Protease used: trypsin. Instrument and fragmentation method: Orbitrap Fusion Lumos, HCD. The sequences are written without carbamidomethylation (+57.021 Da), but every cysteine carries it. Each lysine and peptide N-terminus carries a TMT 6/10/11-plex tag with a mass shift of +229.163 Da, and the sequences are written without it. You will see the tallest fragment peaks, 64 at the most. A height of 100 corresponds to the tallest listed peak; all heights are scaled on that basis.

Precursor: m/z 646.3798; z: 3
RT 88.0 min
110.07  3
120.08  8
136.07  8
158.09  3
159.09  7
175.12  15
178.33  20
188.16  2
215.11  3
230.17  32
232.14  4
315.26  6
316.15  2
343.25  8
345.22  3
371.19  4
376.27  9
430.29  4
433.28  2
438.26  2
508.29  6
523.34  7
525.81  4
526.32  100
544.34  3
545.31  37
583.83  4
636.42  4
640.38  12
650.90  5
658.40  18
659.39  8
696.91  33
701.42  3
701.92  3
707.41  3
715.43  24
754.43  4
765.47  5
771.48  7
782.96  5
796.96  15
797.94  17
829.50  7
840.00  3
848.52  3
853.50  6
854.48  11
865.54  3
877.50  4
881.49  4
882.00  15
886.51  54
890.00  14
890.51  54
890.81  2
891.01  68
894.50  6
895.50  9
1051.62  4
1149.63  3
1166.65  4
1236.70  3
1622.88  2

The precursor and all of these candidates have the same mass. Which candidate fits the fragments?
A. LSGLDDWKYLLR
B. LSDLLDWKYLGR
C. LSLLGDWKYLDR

B, LSDLLDWKYLGR. Counting the matched b and y ions gives 7 for A, 24 for B and 6 for C.

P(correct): 99%
Peak identities: 136.07 [immonium Y], 158.09 [y1-NH3], 159.09 [immonium W], 175.12 [y1], 215.11 [y2-NH3], 230.17 [tag ion], 232.14 [y2], 315.26 [a1], 316.15 [int SDL], 343.25 [b1], 345.22 [y3], 430.29 [b2], 433.28 [y5 2+], 508.29 [y4], 526.32 [y6 2+], 545.31 [b3], 583.83 [y7 2+], 640.38 [y8 2+], 658.40 [b4], 696.91 [y9 2+], 707.41 [int WKY], 715.43 [b8 2+], 754.43 [y10 2+], 771.48 [b5], 796.96 [b9 2+], 797.94 [y11 2+], 848.52 [y5-NH3], 853.50 [b10 2+], 865.54 [y5], 882.00 [b11 2+], 886.51 [b6], 1051.62 [y6], 1149.63 [y7-NH3], 1166.65 [y7]